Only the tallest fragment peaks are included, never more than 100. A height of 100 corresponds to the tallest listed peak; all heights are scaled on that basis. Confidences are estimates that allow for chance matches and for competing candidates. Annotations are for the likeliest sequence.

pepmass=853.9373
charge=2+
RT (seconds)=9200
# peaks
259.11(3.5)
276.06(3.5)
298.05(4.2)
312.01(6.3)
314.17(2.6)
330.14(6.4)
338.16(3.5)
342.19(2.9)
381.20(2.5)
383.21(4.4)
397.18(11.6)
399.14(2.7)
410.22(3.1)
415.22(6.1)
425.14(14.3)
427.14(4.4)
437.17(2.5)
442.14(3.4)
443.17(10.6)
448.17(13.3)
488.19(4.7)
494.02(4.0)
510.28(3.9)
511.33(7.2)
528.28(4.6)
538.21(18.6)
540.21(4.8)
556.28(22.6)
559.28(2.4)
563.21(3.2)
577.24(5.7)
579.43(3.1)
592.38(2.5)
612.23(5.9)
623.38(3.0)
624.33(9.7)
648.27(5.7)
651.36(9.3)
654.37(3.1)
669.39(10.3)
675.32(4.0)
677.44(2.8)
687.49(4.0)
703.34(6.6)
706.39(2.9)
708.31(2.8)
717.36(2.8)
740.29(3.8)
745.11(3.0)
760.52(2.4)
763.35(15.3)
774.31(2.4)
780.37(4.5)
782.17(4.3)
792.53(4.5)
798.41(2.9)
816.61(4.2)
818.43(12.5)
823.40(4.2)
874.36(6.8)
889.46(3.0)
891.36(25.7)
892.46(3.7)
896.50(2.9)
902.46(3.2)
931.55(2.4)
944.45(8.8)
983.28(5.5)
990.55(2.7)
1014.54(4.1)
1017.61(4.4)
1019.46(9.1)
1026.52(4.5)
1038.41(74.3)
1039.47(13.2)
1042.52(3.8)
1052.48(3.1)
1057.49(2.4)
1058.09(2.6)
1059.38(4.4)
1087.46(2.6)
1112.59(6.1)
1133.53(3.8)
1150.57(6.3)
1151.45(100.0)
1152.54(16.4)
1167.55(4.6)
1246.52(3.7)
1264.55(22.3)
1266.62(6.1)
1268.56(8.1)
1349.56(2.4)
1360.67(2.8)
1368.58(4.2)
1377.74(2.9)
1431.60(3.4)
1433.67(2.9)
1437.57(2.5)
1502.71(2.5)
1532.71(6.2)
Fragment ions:
276.06: y_2
312.01: b_3-H2O
415.22: a_4
425.14: b_4-H2O
443.17: b_4
448.17: y_4
528.28: a_5
538.21: b_5-H2O
556.28: b_5
559.28: y_5-H2O
577.24: y_5
648.27: y_6
651.36: b_6-H2O
669.39: b_6
763.35: y_7
798.41: b_7-H2O
874.36: y_8-NH3
891.36: y_8
892.46: y_8+i
944.45: b_8
1038.41: y_9
1039.47: y_9+i
1042.52: b_9-NH3
1112.59: b_10-H2O
1133.53: y_10-H2O
1151.45: y_10
1152.54: y_10+i
1246.52: y_11-H2O
1264.55: y_11
1377.74: y_12
1532.71: a_14
Rank 1: EEALIIFQDAETAEK
Reliability: 0.99
Precursor error: +11.1 ppm
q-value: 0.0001
Observed mass: 1705.860 Da

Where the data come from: Taxonomy: Leishmania donovani. Recorded for this sample: strain: HU3; material: promastigote cells; time: mid-logarithmic growth phase; medium: RPMI with 10% fetal bovine serum and hemin. Digested with trypsin. Note that the instrument was LTQ Orbitrap Velos. Expect fragment mass errors of up to 0.5 m/z.